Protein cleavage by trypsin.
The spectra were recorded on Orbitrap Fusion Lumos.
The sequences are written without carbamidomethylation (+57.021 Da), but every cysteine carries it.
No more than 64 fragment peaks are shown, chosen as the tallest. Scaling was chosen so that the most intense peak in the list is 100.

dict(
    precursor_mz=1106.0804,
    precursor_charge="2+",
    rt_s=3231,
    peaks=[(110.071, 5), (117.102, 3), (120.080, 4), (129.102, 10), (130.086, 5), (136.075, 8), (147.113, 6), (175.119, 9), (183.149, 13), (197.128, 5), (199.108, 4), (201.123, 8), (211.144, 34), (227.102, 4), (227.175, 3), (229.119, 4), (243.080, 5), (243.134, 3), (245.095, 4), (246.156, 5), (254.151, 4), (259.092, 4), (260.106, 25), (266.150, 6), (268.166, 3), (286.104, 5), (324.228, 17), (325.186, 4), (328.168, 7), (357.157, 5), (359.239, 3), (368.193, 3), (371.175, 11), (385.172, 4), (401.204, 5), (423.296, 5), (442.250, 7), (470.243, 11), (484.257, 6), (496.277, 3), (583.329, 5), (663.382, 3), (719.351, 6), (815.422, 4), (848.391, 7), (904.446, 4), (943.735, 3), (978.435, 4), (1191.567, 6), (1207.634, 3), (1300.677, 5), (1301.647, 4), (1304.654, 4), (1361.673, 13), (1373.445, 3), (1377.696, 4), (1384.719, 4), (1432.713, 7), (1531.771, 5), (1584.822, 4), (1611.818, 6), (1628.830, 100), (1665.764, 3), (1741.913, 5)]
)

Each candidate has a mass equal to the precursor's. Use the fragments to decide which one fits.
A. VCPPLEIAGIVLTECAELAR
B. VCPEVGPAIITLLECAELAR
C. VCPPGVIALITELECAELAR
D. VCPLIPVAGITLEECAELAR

Candidate D: VCPLIPVAGITLEECAELAR. Matched b and y ion counts: 7 for A, 7 for B, 9 for C and 16 for D.

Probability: 99%
Peak labels: 175.119 is y1+, 183.149 is internal PL-CO, 197.128 is internal PV, 211.144 is internal PL, 227.175 is internal LI, 243.134 is internal LE, 246.156 is y2+, 259.092 is internal EE, 260.106 is b2+, 268.166 is internal PVA, 324.228 is internal PLI, 325.186 is internal PVAG, 357.157 is b3+, 359.239 is y3+, 371.175 is internal CPL, 423.296 is internal LIPV, 442.250 is a4+, 470.243 is b4+, 484.257 is internal CPLI, 583.329 is b5+, 719.351 is y6+, 848.391 is y7+, 1191.567 is y10+, 1304.654 is y11+, 1361.673 is y12+, 1432.713 is y13+, 1531.771 is y14+, 1611.818 is y15-NH3+, 1628.830 is y15+, 1741.913 is y16+